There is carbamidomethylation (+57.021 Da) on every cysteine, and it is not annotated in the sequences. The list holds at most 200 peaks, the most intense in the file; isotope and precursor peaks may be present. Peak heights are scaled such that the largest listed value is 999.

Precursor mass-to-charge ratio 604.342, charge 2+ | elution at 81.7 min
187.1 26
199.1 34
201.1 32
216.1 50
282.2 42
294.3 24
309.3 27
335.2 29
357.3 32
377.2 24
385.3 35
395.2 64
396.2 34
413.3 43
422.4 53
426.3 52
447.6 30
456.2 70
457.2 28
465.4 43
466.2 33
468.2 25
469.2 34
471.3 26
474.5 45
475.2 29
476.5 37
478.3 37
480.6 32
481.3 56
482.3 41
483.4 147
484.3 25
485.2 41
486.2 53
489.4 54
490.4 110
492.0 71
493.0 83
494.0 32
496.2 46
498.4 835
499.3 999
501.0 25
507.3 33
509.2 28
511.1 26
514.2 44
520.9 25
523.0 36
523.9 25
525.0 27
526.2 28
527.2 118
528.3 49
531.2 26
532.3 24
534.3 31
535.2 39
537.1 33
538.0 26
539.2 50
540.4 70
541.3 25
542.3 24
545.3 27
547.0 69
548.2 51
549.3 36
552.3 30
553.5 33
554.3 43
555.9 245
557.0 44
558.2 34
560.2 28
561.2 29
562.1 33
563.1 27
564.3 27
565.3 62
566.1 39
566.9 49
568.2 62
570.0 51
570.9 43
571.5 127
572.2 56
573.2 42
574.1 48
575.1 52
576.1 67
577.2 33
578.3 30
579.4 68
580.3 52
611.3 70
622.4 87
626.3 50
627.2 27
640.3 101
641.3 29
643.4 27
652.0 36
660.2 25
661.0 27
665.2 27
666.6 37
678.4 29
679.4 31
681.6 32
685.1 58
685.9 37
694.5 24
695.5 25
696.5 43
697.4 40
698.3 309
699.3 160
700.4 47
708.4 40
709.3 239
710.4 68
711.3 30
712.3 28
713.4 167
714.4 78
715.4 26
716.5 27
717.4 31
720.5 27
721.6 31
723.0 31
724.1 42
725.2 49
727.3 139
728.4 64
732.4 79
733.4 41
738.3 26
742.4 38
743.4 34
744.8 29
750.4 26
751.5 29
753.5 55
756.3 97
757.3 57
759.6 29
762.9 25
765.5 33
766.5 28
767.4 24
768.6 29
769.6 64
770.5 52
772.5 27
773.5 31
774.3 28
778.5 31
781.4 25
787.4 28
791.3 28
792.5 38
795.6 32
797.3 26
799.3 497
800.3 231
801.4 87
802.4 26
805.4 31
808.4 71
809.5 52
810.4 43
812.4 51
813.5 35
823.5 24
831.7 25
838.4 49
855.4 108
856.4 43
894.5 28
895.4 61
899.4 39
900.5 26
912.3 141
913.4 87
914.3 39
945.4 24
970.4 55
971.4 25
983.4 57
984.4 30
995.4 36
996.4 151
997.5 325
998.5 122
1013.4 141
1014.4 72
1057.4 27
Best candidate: TNPSVSSLLQR[+6.0201] - 99%
Mods: a heavy SILAC label on R11
Chemical formula: C44[13C]6H88N16O18
Calculated mass: 1206.6664 Da
Bonds covered: 5 of 10
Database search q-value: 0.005
From protein: Gem-associated protein 4 (GEMIN4, P57678)
Observed mass: 1206.669 Da
Order not fixed by the main ion series: T1-N2, P3-V5, S7-L8, Q10-R11
Peak assignments:
mz,ion
309.3,y2
422.4,y3
622.4,y5
709.3,y6
216.1,b2
499.3,b5
710.4,y6 13C

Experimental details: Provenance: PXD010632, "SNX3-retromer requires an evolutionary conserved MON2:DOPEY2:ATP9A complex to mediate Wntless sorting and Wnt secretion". organism=Homo sapiens. The sample: strain: RPE-1; material: cell lysate; extract: GFP nanotrap immunoprecipitation; silac channels: GFP (light), GFP-SNX3 (medium), GFP-SNX12 (heavy). Digestion enzyme: trypsin. Run on LTQ Orbitrap Velos, fragmented with CID. MS2 resolution: low (0.5 m/z tolerance).